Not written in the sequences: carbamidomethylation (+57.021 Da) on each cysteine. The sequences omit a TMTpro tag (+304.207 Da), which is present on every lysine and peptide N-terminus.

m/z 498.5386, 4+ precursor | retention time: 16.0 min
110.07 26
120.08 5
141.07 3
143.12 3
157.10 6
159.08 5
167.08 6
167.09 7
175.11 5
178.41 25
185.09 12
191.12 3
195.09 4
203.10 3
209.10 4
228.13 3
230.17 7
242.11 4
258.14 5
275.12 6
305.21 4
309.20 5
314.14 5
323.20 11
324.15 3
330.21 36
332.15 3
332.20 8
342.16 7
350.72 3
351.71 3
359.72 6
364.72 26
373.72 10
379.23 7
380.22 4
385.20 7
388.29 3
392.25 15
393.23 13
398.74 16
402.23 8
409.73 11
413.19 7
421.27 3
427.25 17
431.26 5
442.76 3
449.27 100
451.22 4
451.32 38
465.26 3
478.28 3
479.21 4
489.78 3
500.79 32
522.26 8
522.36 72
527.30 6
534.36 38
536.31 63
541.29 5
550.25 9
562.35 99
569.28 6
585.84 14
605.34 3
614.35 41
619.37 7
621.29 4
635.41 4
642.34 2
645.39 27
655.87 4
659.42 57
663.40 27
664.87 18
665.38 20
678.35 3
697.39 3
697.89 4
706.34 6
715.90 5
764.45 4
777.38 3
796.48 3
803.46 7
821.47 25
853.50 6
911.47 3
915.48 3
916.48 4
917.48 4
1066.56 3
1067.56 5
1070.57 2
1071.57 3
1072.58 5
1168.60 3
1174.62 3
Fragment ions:
110.07: immonium H
120.08: immonium F
141.07: internal TG-H2O
157.10: internal GV
159.08: internal TG
167.09: internal GH-CO
175.11: internal TT-CO
185.09: internal TT-H2O
195.09: internal GH
203.10: internal TT
209.10: internal HA
228.13: internal GVA
258.14: internal TGV
275.12: internal HH
305.21: intact tag
330.21: y3^2
332.15: internal GHH
342.16: internal FGH
392.25: b1
398.74: y4^2
413.19: internal AFGH
421.27: a2
427.25: y5^2
431.26: b2-H2O
449.27: b2
451.32: y1
479.21: internal FGHH
500.79: y6^2
522.36: y2
534.36: a3
536.31: y7^2
562.35: b3
585.84: y8^2
614.35: y9^2
635.41: a4
645.39: b4-H2O
655.87: y10-H2O^2
659.42: y3
663.40: b4
664.87: y10^2
665.38: y10^2 M+1
764.45: b5
796.48: y4
803.46: b6-H2O
821.47: b6
853.50: y5
First choice: SGLTTGVAFGHHAK, probability 99%
Mods: only the fixed ones | Formula: C77[13C]14H145N21[15N]4O24 | Mass error: +0.4 ppm | Explained intensity: 74% | Cleavages seen: 13 of 13 | Protein match: Pre-mRNA-processing factor 19 (PRPF19, Q9UMS4) | Specificity: one end was not made by the enzyme | Order not fixed by the main ion series: none

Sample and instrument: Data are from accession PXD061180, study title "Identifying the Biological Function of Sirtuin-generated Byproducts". In terms of species, the sample is from Homo sapiens. The sample: strain: HCT116; material: cell lysate; extract: soluble fraction after 48-58 °C heat gradient; multiplexed treatments: water control, O-acetyl-ADP-ribose, ADP-ribose, nicotinamide, NAD, AMP (1 mM each). Digestion of the proteins employed trypsin. The peptide ions were fragmented by HCD; the mass spectrometer was Orbitrap Fusion Lumos.